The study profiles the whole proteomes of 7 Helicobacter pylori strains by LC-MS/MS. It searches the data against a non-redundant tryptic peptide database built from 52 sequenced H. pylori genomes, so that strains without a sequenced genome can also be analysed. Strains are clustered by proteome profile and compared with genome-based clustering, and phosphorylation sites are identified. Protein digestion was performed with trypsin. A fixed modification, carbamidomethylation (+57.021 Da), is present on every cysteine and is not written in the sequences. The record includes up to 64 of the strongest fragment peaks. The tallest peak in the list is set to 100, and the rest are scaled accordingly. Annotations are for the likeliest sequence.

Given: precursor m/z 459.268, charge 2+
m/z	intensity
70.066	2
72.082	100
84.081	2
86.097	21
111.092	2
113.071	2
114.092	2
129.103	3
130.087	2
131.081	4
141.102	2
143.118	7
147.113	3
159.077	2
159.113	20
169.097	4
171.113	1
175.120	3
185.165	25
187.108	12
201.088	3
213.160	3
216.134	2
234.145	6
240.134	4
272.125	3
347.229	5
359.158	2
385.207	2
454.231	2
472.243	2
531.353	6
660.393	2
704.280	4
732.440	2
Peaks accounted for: 147.113 (y1 +K), 234.145 (y2 +S), 347.229 (y3 +L), 531.353 (y5 +AL), 660.393 (y6 +E), 187.108 (b2 +VS), 129.103 (y1-H2O), 130.087 (y1-NH3), 216.134 (y2-H2O), 169.097 (b2-H2O), 240.134 (b3-H2O), 159.113 (a2), 131.081 (int. SA-CO), 159.077 (int. SA), 201.088 (int. AE), 272.125 (int. AEA), 359.158 (int. SAEA), 385.207 (int. AEAL), 72.082 (V immonium), 84.081 (K-NH3 immonium), 86.097 (L/I immonium)
Peptide candidates:
1) VSAEALLSK | secure
Chemical formula: C40H72N10O14
Explained intensity: 78%
Precursor neutral mass: 916.521 Da
Order not shown by the fragments: V1-S2, A5-L6